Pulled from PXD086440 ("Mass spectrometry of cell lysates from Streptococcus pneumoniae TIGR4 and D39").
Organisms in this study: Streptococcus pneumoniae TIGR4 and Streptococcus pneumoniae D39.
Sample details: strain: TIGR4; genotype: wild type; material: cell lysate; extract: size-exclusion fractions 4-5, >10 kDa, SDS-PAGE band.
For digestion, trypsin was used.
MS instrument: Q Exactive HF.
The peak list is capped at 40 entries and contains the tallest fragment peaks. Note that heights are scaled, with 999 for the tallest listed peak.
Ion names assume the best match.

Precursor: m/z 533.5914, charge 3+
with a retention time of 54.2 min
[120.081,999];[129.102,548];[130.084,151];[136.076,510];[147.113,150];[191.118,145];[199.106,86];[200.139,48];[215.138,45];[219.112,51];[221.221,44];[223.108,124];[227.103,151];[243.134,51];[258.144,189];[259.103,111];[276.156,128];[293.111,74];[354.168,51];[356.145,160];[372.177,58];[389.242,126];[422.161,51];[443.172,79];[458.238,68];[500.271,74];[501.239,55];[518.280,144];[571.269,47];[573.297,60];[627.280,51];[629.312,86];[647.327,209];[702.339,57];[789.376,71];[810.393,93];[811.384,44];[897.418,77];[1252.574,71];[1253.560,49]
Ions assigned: 147.113 -> y1 | 276.156 -> y2 | 389.242 -> y3 | 518.280 -> y4 | 647.327 -> y5 | 810.393 -> y6 | 897.418 -> y7 | 1252.574 -> y10 | 219.112 -> b2 | 573.297 -> b5 | 702.339 -> b6 | 789.376 -> b7 | 129.102 -> y1-H2O | 130.084 -> y1-NH3 | 258.144 -> y2-H2O | 500.271 -> y4-H2O | 629.312 -> y5-H2O | 191.118 -> a2 | 199.106 -> internal PE-CO | 200.139 -> internal AK | 215.138 -> internal EL-CO | 227.103 -> internal PE | 243.134 -> internal EL | 293.111 -> internal YE | 354.168 -> internal EEL-H2O | 356.145 -> internal PEE | 372.177 -> internal EEL | 120.081 -> immonium F | 136.076 -> immonium Y
Hits:
1) FAKPEESYEELEK [0.99]
Monoisotopic mass: 1597.7512 Da
Precursor mass error: +0.8 ppm
Intensity explained: 87%
Bonds covered: 10 of 12
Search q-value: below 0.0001